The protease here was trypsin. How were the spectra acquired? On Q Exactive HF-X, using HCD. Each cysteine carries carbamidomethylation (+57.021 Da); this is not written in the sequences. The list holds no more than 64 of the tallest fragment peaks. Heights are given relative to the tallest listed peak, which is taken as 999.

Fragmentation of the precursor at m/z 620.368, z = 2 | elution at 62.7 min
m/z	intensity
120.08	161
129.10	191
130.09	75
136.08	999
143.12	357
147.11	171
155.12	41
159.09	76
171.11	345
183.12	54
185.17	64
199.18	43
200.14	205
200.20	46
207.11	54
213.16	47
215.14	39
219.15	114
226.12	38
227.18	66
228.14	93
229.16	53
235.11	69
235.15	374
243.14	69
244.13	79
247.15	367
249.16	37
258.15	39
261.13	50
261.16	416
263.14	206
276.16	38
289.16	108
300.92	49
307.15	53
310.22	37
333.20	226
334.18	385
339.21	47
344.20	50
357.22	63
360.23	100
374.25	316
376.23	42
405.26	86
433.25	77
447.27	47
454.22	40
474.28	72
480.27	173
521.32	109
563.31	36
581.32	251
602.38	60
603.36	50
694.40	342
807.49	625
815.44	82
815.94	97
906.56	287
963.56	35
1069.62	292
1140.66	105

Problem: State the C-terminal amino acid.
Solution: Lysine, written K.

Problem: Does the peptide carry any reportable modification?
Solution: No, none.

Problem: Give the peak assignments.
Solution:
mz,ion
147.11,y1 +K
333.20,y2 +W
480.27,y3 +F
581.32,y4 +T
694.40,y5 +L
807.49,y6 +I
906.56,y7 +V
1069.62,y8 +Y
1140.66,y9 +A
171.11,b2 +VA
334.18,b3 +Y
433.25,b4 +V
129.10,y1-H2O
130.09,y1-NH3
563.31,y4-H2O
143.12,a2
405.26,a4
185.17,int. VI-CO
199.18,int. IL-CO
207.11,int. AY-CO
213.16,int. VI
215.14,int. LT
227.18,int. IL
235.11,int. AY
235.15,int. YV-CO
263.14,int. YV
376.23,int. YVI
120.08,imm F
136.08,imm Y
159.09,imm W

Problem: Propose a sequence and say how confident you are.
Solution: VAYVILTFWK
Est. probability: 0.99
Could also be: none